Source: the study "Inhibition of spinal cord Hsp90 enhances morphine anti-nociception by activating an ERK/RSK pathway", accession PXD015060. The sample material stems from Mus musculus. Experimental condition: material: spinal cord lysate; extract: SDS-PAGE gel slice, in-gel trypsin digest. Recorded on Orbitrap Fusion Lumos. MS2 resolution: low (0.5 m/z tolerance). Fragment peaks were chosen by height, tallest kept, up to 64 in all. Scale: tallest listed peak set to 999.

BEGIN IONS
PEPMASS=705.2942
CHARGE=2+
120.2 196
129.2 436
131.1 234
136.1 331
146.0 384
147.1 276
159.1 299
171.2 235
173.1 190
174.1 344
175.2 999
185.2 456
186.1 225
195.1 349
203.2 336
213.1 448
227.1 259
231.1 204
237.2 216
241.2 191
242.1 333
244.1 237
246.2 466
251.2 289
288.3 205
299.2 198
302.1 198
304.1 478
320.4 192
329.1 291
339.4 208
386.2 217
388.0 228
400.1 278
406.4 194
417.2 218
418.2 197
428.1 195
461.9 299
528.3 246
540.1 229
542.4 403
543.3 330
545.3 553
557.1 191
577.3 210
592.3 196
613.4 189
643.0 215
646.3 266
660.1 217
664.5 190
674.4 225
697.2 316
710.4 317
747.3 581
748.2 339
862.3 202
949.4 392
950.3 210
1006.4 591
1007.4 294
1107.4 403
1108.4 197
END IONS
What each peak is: 175.2 = y1 +R | 304.1 = y2 +E | 417.2 = y3 +L | 545.3 = y4 +Q | 747.3 = y6 +SD | 862.3 = y7 +D | 949.4 = y8 +S | 1006.4 = y9 +G | 1107.4 = y10 +T | 174.1 = b1 +[Acetyl]-M | 528.3 = y4-NH3 | 386.2 = b3-H2O | 146.0 = a1 | 748.2 = y6 13C | 950.3 = y8 13C | 1007.4 = y9 13C | 1108.4 = y10 13C
Possible peptides:
#1 [Acetyl]-METGSDSDQLER | 0.99
Theoretical neutral mass: 1408.5776 Da
Mass error: -2.7 ppm
Intensity explained: 35%
Residues the ladder does not order: S7-D8